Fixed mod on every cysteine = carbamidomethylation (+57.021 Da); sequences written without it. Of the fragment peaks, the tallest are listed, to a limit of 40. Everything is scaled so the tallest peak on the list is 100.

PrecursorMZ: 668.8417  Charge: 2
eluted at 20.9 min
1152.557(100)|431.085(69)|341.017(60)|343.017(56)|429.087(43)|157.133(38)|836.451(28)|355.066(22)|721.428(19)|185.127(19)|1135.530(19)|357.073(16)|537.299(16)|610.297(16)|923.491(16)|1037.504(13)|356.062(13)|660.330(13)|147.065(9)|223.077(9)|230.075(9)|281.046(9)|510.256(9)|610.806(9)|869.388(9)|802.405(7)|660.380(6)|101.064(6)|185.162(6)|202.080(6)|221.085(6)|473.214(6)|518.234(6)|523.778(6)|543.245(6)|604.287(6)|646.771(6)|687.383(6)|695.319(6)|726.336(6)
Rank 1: AIDNSDLANLYK 90%
Modified residues: none | Chemical formula: C58H93N15O21 | Calculated monoisotopic mass: 1335.6670 Da | Mass error: +1.3 ppm | Share of listed intensity explained: 38% | Bond coverage: 5 of 11 | Precursor neutral mass: 1335.669 Da
What each peak is: 537.299 (y4), 721.428 (y6), 836.451 (y7), 923.491 (y8), 1152.557 (y10), 185.127 (b2), 510.256 (y9-H2O^2), 1135.530 (y10-NH3), 157.133 (a2), 660.330 (p-NH3^2)

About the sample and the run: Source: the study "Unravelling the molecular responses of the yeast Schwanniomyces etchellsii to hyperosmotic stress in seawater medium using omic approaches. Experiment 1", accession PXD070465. The digestion used trypsin. Which instrument? TripleTOF 6600+.